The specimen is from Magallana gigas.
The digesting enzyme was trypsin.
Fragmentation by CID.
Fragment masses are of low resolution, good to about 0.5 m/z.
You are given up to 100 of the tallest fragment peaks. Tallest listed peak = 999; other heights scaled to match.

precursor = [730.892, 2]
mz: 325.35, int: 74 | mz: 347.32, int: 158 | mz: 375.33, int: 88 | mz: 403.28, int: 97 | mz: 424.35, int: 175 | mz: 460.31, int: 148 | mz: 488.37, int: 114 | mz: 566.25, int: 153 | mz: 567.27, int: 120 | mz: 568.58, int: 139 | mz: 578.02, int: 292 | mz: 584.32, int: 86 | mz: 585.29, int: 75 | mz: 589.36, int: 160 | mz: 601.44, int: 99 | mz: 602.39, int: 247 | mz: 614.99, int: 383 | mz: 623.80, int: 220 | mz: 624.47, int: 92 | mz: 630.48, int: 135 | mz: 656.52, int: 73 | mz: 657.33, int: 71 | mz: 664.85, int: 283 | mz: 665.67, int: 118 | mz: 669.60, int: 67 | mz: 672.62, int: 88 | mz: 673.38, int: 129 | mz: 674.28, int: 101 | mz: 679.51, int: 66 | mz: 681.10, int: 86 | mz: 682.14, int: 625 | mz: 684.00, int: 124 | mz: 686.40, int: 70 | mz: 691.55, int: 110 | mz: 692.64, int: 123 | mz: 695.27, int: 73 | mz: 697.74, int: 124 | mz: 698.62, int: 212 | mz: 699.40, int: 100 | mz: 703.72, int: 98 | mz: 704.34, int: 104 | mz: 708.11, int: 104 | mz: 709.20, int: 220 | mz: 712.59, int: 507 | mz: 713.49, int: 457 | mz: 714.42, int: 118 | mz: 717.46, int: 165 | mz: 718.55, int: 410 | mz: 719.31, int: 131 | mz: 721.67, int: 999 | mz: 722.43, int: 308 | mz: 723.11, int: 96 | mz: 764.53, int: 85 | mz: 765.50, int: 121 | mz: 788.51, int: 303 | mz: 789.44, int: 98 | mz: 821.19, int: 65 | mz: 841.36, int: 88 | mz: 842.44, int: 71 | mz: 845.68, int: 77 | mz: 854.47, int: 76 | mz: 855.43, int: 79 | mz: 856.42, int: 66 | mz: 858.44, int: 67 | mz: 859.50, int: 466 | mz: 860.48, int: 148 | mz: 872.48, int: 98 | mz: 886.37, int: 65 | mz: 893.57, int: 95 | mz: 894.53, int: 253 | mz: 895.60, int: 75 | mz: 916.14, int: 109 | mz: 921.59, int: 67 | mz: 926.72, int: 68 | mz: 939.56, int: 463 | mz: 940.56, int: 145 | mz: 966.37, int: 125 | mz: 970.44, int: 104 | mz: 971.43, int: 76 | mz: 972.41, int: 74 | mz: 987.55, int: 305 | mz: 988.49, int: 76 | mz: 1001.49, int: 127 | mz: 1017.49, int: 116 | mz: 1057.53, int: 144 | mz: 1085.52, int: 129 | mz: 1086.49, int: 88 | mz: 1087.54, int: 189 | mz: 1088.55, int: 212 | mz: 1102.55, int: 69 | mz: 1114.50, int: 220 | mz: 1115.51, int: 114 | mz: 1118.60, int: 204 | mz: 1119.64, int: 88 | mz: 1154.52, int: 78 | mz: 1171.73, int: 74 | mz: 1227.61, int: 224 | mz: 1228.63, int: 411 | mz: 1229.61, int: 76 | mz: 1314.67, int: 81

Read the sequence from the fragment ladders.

The uncharged mass of the precursor at m/z 730.892 (2+) is 1459.769 Da.

y ladder (C-terminus first), start = water + proton (19.018):
y 347.32: +328.30 = a gap that this step does not resolve
y 460.31: +112.99 = L/I
y 589.36: +129.05 = E
y 717.46: +128.10 = K/Q
y 788.51: +71.05 = A
y 859.50: +70.99 = A
y 987.55: +128.05 = K/Q
y 1118.60: +131.05 = M
From the final y ion to the full peptide (MH+): 342.18 = a gap that could be R + W

Reading from the N-terminal end, the b series starts at a proton (1.007):
b 602.39: +601.38 = a gap that this step does not resolve
b 673.38: +70.99 = A
b 872.48: +199.10 = a gap that could be A + K/Q
b 1001.49: +129.01 = E
b 1114.50: +113.01 = L/I
b 1227.61: +113.11 = L/I
b 1314.67: +87.06 = S
From: last b ion; to: whole peptide (MH+ - H2O); difference: 128.10 = K/Q

Partial sequence: <342.18>M(K/Q)AA(K/Q)ELLS(K/Q). Leu and Ile weigh the same, so both are written L.

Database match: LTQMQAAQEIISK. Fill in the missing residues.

The gap of 342.18 is LTQ, calculated 342.190.
The whole peptide comes to 1459.770 Da, against 1459.769 measured.

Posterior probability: 99%
Fragment matches: p-H2O^2 (721.67), y8 (859.50), y11-H2O^2 (614.99), y9 (987.55), y7 (788.51), b5 (602.39), b11 (1227.61), b10 (1114.50), y11^2 (623.80), y10 (1118.60), y6 (717.46), y5 (589.36), y3 (347.32), y8+i (860.48), y4 (460.31), b6 (673.38), b9 (1001.49), b10+i (1115.51), b8 (872.48), y7+i (789.44), y10+i (1119.64), b5-H2O (584.32), b12 (1314.67), b8-NH3 (855.43), y9+i (988.49), b8-H2O (854.47)